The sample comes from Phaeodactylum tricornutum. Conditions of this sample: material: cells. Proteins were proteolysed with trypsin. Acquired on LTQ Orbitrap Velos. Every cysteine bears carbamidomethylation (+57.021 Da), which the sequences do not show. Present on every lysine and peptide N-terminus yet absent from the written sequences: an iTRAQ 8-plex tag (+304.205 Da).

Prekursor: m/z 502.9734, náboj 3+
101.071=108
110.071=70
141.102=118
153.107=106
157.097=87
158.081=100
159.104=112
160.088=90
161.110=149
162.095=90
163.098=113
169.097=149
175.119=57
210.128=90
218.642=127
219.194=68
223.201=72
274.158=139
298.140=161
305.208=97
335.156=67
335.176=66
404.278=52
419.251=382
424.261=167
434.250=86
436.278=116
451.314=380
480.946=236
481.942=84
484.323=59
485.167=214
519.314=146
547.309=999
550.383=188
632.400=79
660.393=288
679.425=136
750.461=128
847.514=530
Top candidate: NQIPAEVK (99%)
PTMs: only the fixed ones
Elemental formula: C53[13C]14H115N17[15N]2O19
Explained intensity: 62%
Cleavages seen: 7 of 7
Organism: Phaeodactylum tricornutum
Interpreted peaks: 451.31 -> y1, 550.38 -> y2, 679.43 -> y3, 750.46 -> y4, 847.51 -> y5, 424.26 -> y5(2+), 419.25 -> b1, 547.31 -> b2, 660.39 -> b3, 519.31 -> a2, 632.40 -> a3, 141.10 -> internal PA-28, 169.10 -> internal PA, 298.14 -> internal PAE, 101.07 -> Q immonium, 305.21 -> tag ion